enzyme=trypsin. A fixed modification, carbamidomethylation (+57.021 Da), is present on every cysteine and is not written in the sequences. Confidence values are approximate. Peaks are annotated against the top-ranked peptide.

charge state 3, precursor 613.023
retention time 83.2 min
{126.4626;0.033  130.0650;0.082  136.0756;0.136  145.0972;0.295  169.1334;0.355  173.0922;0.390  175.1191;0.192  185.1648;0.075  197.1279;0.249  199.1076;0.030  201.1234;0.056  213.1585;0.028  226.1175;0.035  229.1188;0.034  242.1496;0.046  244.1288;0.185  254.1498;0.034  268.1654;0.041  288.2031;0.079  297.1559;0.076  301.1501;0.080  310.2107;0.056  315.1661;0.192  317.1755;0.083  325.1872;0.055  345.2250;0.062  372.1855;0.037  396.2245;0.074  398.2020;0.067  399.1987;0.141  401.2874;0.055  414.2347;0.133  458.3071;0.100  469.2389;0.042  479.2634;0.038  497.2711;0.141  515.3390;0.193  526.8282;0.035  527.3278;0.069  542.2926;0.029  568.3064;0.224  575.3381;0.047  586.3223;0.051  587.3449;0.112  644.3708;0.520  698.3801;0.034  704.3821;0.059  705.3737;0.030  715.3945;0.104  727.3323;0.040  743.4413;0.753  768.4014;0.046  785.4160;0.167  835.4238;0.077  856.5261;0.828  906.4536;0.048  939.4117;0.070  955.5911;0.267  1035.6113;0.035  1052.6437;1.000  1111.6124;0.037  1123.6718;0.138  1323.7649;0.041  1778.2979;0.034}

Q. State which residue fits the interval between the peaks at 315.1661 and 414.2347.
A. The residue matching the gap of 99.0686 is valine (V), residue mass 99.0684.

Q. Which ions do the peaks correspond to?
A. a2 (145.0972), PV-CO internal (169.1334), b2 (173.0922), y1 (175.1191), VL-CO internal (185.1648), PV internal (197.1279), VT internal (201.1234), VL internal (213.1585), b3-H2O (226.1175), VE internal (229.1188), AAV internal (242.1496), b3 (244.1288), APV internal (268.1654), y2 (288.2031), b4-H2O (297.1559), TAQ internal (301.1501), PVL internal (310.2107), b4 (315.1661), TAQA internal (372.1855), b5-H2O (396.2245), y3 (401.2874), b5 (414.2347), b6-H2O (497.2711), y9++ (526.8282), b7-H2O (568.3064), b7 (586.3223), y5 (644.3708), y6 (743.4413), b9 (785.4160), y7 (856.5261), y8 (955.5911), y9-NH3 (1035.6113), y9 (1052.6437)

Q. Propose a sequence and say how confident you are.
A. TAAAVTAQAPVLVENLLR, very high

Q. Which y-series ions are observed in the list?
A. y1, y2, y3, y5, y6, y7, y8 and y9.

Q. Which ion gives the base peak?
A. m/z 1052.6437: y9, the last 9 residues (PVLVENLLR), charge 1+.

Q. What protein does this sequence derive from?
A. FAD/NAD(P)-binding domain-containing protein (SMACR_07747, A0A8S8ZJ76), residues 357 to 374.

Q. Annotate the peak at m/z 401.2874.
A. Ion y3 is the peak at m/z 401.2874: the last 3 residues (LLR), charge 1+.